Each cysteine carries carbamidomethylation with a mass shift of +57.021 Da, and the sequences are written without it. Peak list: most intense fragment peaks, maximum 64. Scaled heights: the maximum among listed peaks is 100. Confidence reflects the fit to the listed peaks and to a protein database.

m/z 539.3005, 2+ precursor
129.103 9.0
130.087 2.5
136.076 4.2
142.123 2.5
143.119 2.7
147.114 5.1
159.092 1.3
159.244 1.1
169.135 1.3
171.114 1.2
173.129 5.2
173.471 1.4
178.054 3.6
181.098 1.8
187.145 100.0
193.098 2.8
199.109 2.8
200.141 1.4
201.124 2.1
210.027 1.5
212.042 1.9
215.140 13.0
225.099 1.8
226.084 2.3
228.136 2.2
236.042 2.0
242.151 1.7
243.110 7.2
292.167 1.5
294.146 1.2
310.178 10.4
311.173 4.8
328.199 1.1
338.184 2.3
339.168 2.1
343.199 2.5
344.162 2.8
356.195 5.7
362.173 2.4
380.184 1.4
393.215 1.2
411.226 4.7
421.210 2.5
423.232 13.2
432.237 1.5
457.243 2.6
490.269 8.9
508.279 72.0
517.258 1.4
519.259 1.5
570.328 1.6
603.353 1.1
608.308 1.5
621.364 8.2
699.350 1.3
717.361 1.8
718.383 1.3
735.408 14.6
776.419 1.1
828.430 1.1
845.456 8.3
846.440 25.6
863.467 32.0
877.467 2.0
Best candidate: TIQNIPTYK 0.99
Modifications: none; Molecular formula: C49H80N12O15; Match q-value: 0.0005; Observed mass: 1076.586 Da
Peaks accounted for:
y1-H2O	129.103
y1-NH3	130.087
imm Y	136.076
y1	147.114
internal PT-CO	171.114
internal PT-H2O	181.098
a2	187.145
internal PT	199.109
internal NI-CO	200.141
b2	215.140
internal NI	228.136
internal IQ	242.151
internal QN	243.110
y2-H2O	292.167
y2	310.178
b3	343.199
internal PTY-H2O	344.162
internal IQN	356.195
internal PTY	362.173
y3-H2O	393.215
y3	411.226
y7-H2O(2+)	423.232
y7(2+)	432.237
b4	457.243
y4-H2O	490.269
y4	508.279
b5	570.328
y5-H2O	603.353
y5	621.364
y6-NH3	718.383
y6	735.408
y7-H2O	845.456
y7-NH3	846.440
y7	863.467

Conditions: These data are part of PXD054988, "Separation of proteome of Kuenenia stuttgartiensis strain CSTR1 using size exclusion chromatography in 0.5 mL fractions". Organism(s): Candidatus Kuenenia stuttgartensis. The sample: run type: fraction series; strain: CSTR1; material: cell extract; extract: size exclusion fraction F17 (0.5 mL); fraction: F17. Proteins were subjected to digestion with trypsin. MS instrument: Orbitrap Fusion | fragmentation: HCD.